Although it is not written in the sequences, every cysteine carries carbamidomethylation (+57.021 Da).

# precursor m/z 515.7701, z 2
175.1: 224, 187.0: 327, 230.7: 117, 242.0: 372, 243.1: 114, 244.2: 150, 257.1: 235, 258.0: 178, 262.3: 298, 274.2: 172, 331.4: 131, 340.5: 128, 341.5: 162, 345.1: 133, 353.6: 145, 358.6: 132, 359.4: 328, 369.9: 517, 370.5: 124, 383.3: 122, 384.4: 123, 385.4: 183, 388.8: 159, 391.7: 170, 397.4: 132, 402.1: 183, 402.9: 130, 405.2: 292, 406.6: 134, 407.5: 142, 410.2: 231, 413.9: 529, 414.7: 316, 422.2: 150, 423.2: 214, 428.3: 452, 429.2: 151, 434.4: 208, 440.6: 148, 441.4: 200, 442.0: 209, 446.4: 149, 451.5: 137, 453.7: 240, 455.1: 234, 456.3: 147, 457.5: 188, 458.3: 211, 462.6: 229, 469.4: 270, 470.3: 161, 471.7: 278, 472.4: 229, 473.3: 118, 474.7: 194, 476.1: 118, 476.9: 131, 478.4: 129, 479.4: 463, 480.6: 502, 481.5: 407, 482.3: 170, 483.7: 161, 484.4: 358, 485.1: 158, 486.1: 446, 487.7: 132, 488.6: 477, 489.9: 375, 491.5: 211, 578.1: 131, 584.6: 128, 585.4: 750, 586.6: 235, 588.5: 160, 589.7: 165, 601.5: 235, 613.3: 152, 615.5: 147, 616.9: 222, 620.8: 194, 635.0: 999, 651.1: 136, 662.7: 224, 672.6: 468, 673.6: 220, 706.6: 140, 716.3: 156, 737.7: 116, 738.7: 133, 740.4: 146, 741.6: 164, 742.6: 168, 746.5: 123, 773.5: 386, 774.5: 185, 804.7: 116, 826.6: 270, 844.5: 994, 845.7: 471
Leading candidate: WAK(ac)DELGK(ac)
Probability: 80%
Not ruled out: something unlisted, probability 20%
Measured neutral mass: 1029.526 Da
Ion assignments:
y3: 359.4
y6: 773.5
y7: 844.5
b3: 428.3
y7-H2O: 826.6
b3 iso1: 429.2
y6 iso1: 774.5
y7 iso1: 845.7

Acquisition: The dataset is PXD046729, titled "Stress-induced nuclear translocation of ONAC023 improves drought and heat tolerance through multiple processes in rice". The analysed material came from Oryza sativa. The study asks how the rice NAC transcription factor ONAC023 is moved into the nucleus under drought and heat stress. Anti-FLAG immunoprecipitation followed by mass spectrometry was done on seedlings of a line overexpressing FLAG-tagged ONAC023 and on wild-type seedlings, after drought or heat stress, in two repeats, to find interacting proteins. Experimental condition: strain: Zhonghua 11 (japonica); material: seedlings; extract: anti-FLAG immunoprecipitation, in-gel trypsin digest. Which instrument? LTQ Orbitrap Velos. The fragment scans are low resolution (about ±0.5 m/z).